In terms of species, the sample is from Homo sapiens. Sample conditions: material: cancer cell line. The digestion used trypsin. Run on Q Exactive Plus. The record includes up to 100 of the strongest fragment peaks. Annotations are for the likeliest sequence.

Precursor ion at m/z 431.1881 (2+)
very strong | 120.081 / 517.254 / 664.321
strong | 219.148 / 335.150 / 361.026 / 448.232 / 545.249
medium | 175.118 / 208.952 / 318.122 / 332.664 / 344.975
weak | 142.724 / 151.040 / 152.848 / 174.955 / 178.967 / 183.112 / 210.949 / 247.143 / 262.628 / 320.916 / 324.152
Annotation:
  175.118 y1
  448.232 y4
  247.143 b2
  517.254 y5-H3PO4
  664.321 y6-H3PO4
  332.664 y6-H3PO4++
  219.148 a2
  120.081 immonium F
ID: VFS(ph)MAAR (prob. 99%)
Modified residues: phosphorylation on S3; Precursor mass error: +0.1 ppm; Share of listed intensity explained: 74%; Bonds covered: 3 of 6; Protein match: Zinc finger ZZ-type and EF-hand domain-containing protein 1 (ZZEF1, O43149); Residues: 1029-1035; Organism: Homo sapiens; Observed mass: 860.362 Da